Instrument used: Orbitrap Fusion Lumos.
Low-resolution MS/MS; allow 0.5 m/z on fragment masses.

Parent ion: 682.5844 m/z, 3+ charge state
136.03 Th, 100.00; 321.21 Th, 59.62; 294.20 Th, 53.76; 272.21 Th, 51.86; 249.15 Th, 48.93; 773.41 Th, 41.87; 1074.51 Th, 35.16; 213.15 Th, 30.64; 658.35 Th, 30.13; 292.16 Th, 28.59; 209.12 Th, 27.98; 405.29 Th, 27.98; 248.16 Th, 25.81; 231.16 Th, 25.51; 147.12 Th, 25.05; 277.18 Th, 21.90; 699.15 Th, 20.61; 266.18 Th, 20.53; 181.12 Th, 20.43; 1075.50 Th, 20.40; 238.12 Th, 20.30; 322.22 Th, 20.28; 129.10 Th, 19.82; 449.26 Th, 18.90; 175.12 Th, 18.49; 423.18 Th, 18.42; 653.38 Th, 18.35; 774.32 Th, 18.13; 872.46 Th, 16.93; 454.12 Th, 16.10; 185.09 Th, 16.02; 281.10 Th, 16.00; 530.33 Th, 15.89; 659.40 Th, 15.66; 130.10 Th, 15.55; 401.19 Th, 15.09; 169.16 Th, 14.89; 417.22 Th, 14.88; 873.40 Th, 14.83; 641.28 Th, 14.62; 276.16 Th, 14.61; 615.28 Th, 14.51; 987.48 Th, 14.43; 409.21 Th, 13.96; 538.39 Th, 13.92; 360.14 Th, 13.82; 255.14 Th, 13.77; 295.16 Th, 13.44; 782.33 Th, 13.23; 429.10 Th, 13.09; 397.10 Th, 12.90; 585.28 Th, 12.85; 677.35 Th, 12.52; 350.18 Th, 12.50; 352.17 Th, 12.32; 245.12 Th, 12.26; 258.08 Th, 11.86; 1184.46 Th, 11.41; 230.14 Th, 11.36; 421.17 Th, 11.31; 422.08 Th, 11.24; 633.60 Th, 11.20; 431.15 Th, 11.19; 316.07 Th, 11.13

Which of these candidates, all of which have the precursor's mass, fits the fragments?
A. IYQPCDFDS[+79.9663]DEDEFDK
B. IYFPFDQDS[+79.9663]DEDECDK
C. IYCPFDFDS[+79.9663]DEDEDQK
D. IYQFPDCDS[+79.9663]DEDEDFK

D

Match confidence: 0.98
Fragment ions:
y1-H2O: 129.10
imm. Y: 136.03
y1: 147.12
a2: 249.15
y2-H2O: 276.16
b2: 277.18
y2: 294.20
b3: 405.29
y3: 409.21
y7²⁺: 449.26
y4: 538.39
y5: 653.38
y11²⁺ or y12-H3PO4²⁺: 699.15
y6: 782.33
y10-H3PO4: 1184.46